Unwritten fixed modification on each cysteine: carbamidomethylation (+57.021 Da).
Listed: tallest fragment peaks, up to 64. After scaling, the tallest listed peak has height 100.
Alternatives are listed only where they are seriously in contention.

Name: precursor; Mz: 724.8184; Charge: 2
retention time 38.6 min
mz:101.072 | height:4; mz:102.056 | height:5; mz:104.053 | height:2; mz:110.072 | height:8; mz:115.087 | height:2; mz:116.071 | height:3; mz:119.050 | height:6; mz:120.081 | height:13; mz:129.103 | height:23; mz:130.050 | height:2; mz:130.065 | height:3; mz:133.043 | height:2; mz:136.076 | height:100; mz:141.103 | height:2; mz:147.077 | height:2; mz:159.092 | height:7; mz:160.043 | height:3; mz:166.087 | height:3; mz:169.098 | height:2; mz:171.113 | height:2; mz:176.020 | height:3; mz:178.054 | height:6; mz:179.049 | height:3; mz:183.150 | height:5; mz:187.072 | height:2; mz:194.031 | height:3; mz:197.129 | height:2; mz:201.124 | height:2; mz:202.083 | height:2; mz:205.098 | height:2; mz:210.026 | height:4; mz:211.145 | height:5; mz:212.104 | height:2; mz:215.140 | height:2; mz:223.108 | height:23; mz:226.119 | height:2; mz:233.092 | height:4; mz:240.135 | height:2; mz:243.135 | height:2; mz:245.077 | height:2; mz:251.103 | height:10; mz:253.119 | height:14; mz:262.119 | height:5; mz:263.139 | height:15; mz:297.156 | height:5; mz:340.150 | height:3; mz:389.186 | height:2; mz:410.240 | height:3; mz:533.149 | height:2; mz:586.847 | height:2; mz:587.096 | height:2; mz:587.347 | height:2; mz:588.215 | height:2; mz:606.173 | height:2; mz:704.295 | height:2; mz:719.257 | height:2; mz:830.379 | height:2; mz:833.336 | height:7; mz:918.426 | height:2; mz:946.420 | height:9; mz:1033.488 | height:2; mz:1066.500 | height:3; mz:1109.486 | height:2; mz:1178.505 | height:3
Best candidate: KVMDDDELYSYA [probable]
Calculated mass: 1447.6177 Da | Precursor mass error: +3.1 ppm | Cleavages seen: 5 of 11 | Measured neutral mass: 1447.622 Da | Stretches of unproven order: K1-D6, Y11-A12
Peaks accounted for:
- 136.076: imm Y
- 253.119: y2
- 946.420: b8
- 833.336: b7
- 102.056: imm E
- 211.145: b2-NH3
- 340.150: y3
- 1178.505: b10-H2O
- 704.295: b6
- 104.053: imm M
- 918.426: a8
- 1109.486: b9

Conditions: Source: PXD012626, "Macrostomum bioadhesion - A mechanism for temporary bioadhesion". Organism(s): Macrostomum lignano. Sample details: strain: DV1; material: tail tissue; extract: deglycosylated. Enzymatic digestion was performed using Lys-N. Mass spectrometer: Q Exactive. Fragmentation method: HCD.